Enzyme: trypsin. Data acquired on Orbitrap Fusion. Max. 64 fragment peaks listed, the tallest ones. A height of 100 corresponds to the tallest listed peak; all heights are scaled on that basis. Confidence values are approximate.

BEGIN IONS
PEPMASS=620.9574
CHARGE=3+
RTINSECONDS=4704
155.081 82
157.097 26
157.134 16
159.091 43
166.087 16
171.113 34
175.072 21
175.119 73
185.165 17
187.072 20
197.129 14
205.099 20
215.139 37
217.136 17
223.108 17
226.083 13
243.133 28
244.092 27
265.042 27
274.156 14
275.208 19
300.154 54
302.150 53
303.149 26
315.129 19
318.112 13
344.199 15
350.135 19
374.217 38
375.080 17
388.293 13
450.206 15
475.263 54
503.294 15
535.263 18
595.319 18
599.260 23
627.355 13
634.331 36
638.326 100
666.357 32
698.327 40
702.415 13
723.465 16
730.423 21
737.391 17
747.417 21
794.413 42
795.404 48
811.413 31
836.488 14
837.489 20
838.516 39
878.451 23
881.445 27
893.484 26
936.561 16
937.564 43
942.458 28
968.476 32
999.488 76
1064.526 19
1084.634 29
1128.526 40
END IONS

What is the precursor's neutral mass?
1859.850 Da, from (m/z − 1.00728) × 3.

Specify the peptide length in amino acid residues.
Peptide length = 17 residues.

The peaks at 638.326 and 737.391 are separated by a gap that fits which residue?
gap=99.065; residue=valine (V); residue mass=99.068

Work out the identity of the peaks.
175.119 (y1 +R), 374.217 (y3 +AQ), 475.263 (y4 +T), 638.326 (y5 +Y), 737.391 (y6 +V), 794.413 (y7 +G), 881.445 (y8 +S), 968.476 (y9 +S), 175.072 (b2 +SS), 244.092 (b3-18), 315.129 (b4-18), 159.091 (imm. W)

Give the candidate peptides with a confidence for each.
- SSSAWLNM(+15.99)SSGVYTAQR	99%

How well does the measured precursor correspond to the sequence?
Expected m/z 620.9563; deviation +1.7 ppm.

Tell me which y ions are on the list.
y1, y3, y4, y5, y6, y7, y8 and y9.

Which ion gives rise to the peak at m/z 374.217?
It is y3 at m/z 374.217: the last 3 residues (AQR), charge 1+.